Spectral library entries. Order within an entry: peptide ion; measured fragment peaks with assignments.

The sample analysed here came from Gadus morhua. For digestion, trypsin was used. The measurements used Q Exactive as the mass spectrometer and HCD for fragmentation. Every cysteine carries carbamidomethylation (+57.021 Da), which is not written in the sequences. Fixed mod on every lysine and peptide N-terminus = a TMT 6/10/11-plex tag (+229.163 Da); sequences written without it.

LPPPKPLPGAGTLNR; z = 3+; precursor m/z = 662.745
m_z = 110.07 | intensity = 306
m_z = 120.08 | intensity = 105
m_z = 125.23 | intensity = 25
m_z = 125.25 | intensity = 71
m_z = 125.28 | intensity = 36
m_z = 125.29 | intensity = 36
m_z = 125.30 | intensity = 25
m_z = 136.08 | intensity = 40
m_z = 159.09 | intensity = 112
m_z = 159.13 | intensity = 24
m_z = 167.12 | intensity = 24
m_z = 173.15 | intensity = 49
m_z = 175.12 | intensity = 87 | ion = y1
m_z = 176.16 | intensity = 49
m_z = 183.15 | intensity = 34
m_z = 186.15 | intensity = 29
m_z = 188.16 | intensity = 44
m_z = 195.11 | intensity = 27
m_z = 230.17 | intensity = 875 | ion = tag ion
m_z = 247.18 | intensity = 37
m_z = 248.18 | intensity = 999
m_z = 272.14 | intensity = 27 | ion = y2-17
m_z = 289.21 | intensity = 23
m_z = 315.26 | intensity = 304 | ion = a1
m_z = 317.20 | intensity = 39
m_z = 325.21 | intensity = 36
m_z = 343.25 | intensity = 495 | ion = b1
m_z = 376.28 | intensity = 155
m_z = 386.26 | intensity = 45
m_z = 393.22 | intensity = 24 | ion = y8^2
m_z = 440.31 | intensity = 34 | ion = b2
m_z = 454.26 | intensity = 39
m_z = 455.32 | intensity = 27
m_z = 496.34 | intensity = 57 | ion = b5^2
m_z = 501.05 | intensity = 24
m_z = 516.31 | intensity = 45 | ion = y13^3
m_z = 516.65 | intensity = 56 | ion = y13^3 iso1
m_z = 539.34 | intensity = 93
m_z = 548.66 | intensity = 26 | ion = y14^3
m_z = 549.00 | intensity = 31 | ion = y14^3 iso1
m_z = 552.37 | intensity = 32 | ion = internal PPK
m_z = 601.41 | intensity = 54 | ion = b7^2
m_z = 621.43 | intensity = 30
m_z = 649.42 | intensity = 88 | ion = internal PPPK
m_z = 676.91 | intensity = 30 | ion = y11^2
m_z = 695.41 | intensity = 23
m_z = 725.44 | intensity = 130 | ion = y12^2
m_z = 744.93 | intensity = 23
m_z = 745.44 | intensity = 23
m_z = 768.40 | intensity = 30 | ion = y8-17
m_z = 773.97 | intensity = 295 | ion = y13^2
m_z = 785.43 | intensity = 230 | ion = y8
m_z = 822.49 | intensity = 280 | ion = y14^2
m_z = 831.57 | intensity = 32
m_z = 859.56 | intensity = 45 | ion = internal PPPKPL
m_z = 995.56 | intensity = 252 | ion = y10
m_z = 1449.87 | intensity = 62 | ion = y12
m_z = 1450.87 | intensity = 63 | ion = y12 iso1
m_z = 1486.86 | intensity = 31
m_z = 1488.86 | intensity = 35
m_z = 1490.86 | intensity = 31
m_z = 1546.92 | intensity = 25 | ion = y13
m_z = 1547.92 | intensity = 26 | ion = y13 iso1
m_z = 2004.28 | intensity = 29
Reliability: 0.99

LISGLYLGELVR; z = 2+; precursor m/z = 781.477
m_z = 110.07 | intensity = 219
m_z = 120.08 | intensity = 396
m_z = 125.24 | intensity = 92
m_z = 125.28 | intensity = 92
m_z = 125.30 | intensity = 66
m_z = 136.08 | intensity = 182 | ion = imm Y
m_z = 158.09 | intensity = 58 | ion = y1-17
m_z = 159.09 | intensity = 54
m_z = 169.13 | intensity = 222
m_z = 175.12 | intensity = 279 | ion = y1
m_z = 176.16 | intensity = 51
m_z = 183.15 | intensity = 50
m_z = 188.16 | intensity = 71
m_z = 197.13 | intensity = 85
m_z = 230.17 | intensity = 999 | ion = tag ion
m_z = 248.18 | intensity = 465
m_z = 254.15 | intensity = 97
m_z = 315.26 | intensity = 218 | ion = a1
m_z = 343.25 | intensity = 395 | ion = b1
m_z = 345.20 | intensity = 167
m_z = 376.28 | intensity = 392
m_z = 387.27 | intensity = 97 | ion = y3
m_z = 409.72 | intensity = 212
m_z = 414.29 | intensity = 72
m_z = 456.34 | intensity = 136 | ion = b2
m_z = 473.33 | intensity = 178
m_z = 483.25 | intensity = 82
m_z = 501.04 | intensity = 50
m_z = 515.30 | intensity = 68
m_z = 523.34 | intensity = 169
m_z = 543.37 | intensity = 75 | ion = b3
m_z = 561.33 | intensity = 138
m_z = 571.36 | intensity = 72
m_z = 600.39 | intensity = 83 | ion = b4
m_z = 610.38 | intensity = 144
m_z = 628.39 | intensity = 75
m_z = 689.39 | intensity = 81
m_z = 697.41 | intensity = 156
m_z = 713.48 | intensity = 191 | ion = b5
m_z = 741.47 | intensity = 63
m_z = 754.43 | intensity = 90
m_z = 768.44 | intensity = 74
m_z = 818.43 | intensity = 269
m_z = 825.47 | intensity = 280
m_z = 846.49 | intensity = 70
m_z = 876.54 | intensity = 169 | ion = b6
m_z = 901.50 | intensity = 128
m_z = 924.54 | intensity = 69
m_z = 965.50 | intensity = 297
m_z = 1019.59 | intensity = 54 | ion = y9
m_z = 1020.59 | intensity = 55 | ion = y9 iso1
m_z = 1021.59 | intensity = 320
m_z = 1032.54 | intensity = 132
m_z = 1096.54 | intensity = 259
m_z = 1106.62 | intensity = 212 | ion = y10
m_z = 1145.62 | intensity = 56
m_z = 1175.69 | intensity = 115 | ion = b9
m_z = 1209.62 | intensity = 76
m_z = 1219.70 | intensity = 200 | ion = y11
m_z = 1332.79 | intensity = 76
m_z = 1403.83 | intensity = 120
m_z = 1404.83 | intensity = 272
m_z = 1406.83 | intensity = 223
m_z = 1407.83 | intensity = 244
Reliability: 0.99

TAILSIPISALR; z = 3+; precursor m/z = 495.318
m_z = 110.07 | intensity = 26
m_z = 120.08 | intensity = 49
m_z = 125.22 | intensity = 25
m_z = 125.24 | intensity = 63
m_z = 125.28 | intensity = 57
m_z = 125.30 | intensity = 30
m_z = 158.09 | intensity = 48 | ion = y1-17
m_z = 159.08 | intensity = 33 | ion = internal SA
m_z = 173.13 | intensity = 39
m_z = 175.12 | intensity = 224 | ion = y1
m_z = 183.11 | intensity = 50
m_z = 183.15 | intensity = 340 | ion = internal IP-28
m_z = 184.07 | intensity = 25
m_z = 197.43 | intensity = 61
m_z = 211.14 | intensity = 111 | ion = internal IP
m_z = 230.11 | intensity = 37
m_z = 230.17 | intensity = 234 | ion = tag ion
m_z = 245.12 | intensity = 42
m_z = 248.18 | intensity = 122
m_z = 271.18 | intensity = 70 | ion = y2-17
m_z = 272.16 | intensity = 46 | ion = internal ISA
m_z = 298.18 | intensity = 62 | ion = internal SIP
m_z = 328.71 | intensity = 126 | ion = y6^2
m_z = 331.22 | intensity = 77 | ion = b1
m_z = 343.25 | intensity = 38
m_z = 344.21 | intensity = 49
m_z = 351.20 | intensity = 47
m_z = 359.24 | intensity = 25 | ion = y3
m_z = 369.21 | intensity = 65 | ion = internal PISA
m_z = 374.26 | intensity = 30 | ion = a2
m_z = 376.28 | intensity = 58
m_z = 402.25 | intensity = 417 | ion = b2
m_z = 415.29 | intensity = 109
m_z = 429.25 | intensity = 39 | ion = y4-17
m_z = 442.32 | intensity = 55
m_z = 443.28 | intensity = 259
m_z = 446.27 | intensity = 494 | ion = y4
m_z = 463.31 | intensity = 37
m_z = 487.34 | intensity = 99 | ion = a3
m_z = 503.29 | intensity = 125
m_z = 515.34 | intensity = 665 | ion = b3
m_z = 528.37 | intensity = 42
m_z = 555.41 | intensity = 56
m_z = 556.37 | intensity = 481
m_z = 559.36 | intensity = 242 | ion = y5
m_z = 577.35 | intensity = 96
m_z = 600.43 | intensity = 34 | ion = a4
m_z = 604.34 | intensity = 193
m_z = 628.42 | intensity = 387 | ion = b4
m_z = 638.40 | intensity = 39 | ion = y6-18
m_z = 639.38 | intensity = 61 | ion = y6-17
m_z = 653.42 | intensity = 42
m_z = 656.41 | intensity = 999 | ion = y6
m_z = 683.47 | intensity = 107
m_z = 687.46 | intensity = 64 | ion = a5
m_z = 697.45 | intensity = 629 | ion = b5-18
m_z = 699.42 | intensity = 25
m_z = 715.46 | intensity = 457 | ion = b5
m_z = 717.43 | intensity = 104
m_z = 738.51 | intensity = 54
m_z = 766.50 | intensity = 110
m_z = 810.53 | intensity = 37 | ion = b6-18
m_z = 830.51 | intensity = 28
m_z = 856.53 | intensity = 34 | ion = y8
Reliability: 0.99